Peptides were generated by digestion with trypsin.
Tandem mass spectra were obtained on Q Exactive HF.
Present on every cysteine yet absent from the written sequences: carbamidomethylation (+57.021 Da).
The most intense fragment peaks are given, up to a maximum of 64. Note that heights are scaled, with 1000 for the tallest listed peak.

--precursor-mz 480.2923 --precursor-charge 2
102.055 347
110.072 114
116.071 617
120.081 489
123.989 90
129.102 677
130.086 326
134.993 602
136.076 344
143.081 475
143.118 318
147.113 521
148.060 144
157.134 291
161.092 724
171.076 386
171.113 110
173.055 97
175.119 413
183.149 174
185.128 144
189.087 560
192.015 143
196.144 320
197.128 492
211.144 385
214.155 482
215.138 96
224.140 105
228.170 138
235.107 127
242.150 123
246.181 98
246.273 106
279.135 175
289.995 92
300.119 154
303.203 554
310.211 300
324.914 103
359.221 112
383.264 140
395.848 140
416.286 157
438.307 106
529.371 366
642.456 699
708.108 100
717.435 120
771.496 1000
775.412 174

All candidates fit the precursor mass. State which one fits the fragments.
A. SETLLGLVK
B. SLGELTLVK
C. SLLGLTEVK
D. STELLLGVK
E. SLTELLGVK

D, which is STELLLGVK.

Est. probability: 99%
Interpreted peaks: 102.06 [E immonium] | 129.10 [y(1)-H2O] | 130.09 [y(1)-NH3] | 147.11 [y(1)] | 161.09 [a(2)] | 171.08 [b(2)-H2O] | 189.09 [b(2)] | 228.17 [y(2)-H2O] | 246.18 [y(2)] | 300.12 [b(3)-H2O] | 303.20 [y(3)] | 383.26 [LLGV internal] | 416.29 [y(4)] | 529.37 [y(5)] | 642.46 [y(6)] | 771.50 [y(7)]